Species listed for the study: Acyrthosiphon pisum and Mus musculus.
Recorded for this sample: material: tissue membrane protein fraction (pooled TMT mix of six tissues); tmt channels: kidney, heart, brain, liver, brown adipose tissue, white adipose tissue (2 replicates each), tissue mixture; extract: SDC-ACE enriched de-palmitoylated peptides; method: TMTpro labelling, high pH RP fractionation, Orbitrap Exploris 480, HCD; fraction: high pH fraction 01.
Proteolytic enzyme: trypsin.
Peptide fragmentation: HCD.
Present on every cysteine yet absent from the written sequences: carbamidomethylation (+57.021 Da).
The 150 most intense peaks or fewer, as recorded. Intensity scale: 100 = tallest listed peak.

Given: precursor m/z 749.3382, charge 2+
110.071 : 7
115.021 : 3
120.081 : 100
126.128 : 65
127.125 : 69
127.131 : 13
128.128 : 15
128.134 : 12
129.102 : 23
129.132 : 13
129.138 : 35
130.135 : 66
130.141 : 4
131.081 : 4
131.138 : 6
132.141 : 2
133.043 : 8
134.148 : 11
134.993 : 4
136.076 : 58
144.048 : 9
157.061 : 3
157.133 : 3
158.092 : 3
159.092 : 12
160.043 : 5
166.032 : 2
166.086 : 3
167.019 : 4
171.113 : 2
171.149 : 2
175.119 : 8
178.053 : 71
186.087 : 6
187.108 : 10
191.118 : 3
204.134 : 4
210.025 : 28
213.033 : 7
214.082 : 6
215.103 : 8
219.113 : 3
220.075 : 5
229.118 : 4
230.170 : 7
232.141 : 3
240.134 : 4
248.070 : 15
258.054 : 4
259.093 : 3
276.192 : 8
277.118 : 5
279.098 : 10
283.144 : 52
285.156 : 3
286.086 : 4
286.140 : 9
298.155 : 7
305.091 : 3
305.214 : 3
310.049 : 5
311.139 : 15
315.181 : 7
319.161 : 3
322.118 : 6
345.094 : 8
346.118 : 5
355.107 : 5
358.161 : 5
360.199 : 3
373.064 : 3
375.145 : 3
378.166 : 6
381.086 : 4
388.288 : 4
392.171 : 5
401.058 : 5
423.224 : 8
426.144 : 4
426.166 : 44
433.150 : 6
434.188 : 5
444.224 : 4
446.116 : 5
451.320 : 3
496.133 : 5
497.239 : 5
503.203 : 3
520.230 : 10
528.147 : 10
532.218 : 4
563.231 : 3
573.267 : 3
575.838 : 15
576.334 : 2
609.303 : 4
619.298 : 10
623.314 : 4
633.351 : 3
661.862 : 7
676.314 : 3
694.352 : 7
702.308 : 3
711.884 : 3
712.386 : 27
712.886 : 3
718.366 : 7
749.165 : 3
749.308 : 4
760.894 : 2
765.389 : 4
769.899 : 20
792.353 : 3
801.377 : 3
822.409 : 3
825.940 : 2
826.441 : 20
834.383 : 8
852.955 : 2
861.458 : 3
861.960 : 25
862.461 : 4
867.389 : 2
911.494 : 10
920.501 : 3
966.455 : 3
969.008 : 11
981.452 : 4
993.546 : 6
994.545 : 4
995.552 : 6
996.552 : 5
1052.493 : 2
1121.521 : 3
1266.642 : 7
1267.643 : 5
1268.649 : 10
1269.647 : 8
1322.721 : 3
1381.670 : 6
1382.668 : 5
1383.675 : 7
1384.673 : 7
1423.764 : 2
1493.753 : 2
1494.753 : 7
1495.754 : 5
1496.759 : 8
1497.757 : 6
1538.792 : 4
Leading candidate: SCGQVVEEWKEF
ID confidence: 0.60
Other contenders: another sequence or form (0.40)
Identified fragments: 166.09 = y1, 423.22 = y3, 609.30 = y4, 867.39 = y6, 966.46 = y7, 248.07 = b2, 305.09 = b3, 433.15 = b4, 532.22 = b5, 277.12 = y2-H2O, 220.08 = a2, 120.08 = imm(F), 133.04 = imm(C(cam)), 159.09 = imm(W)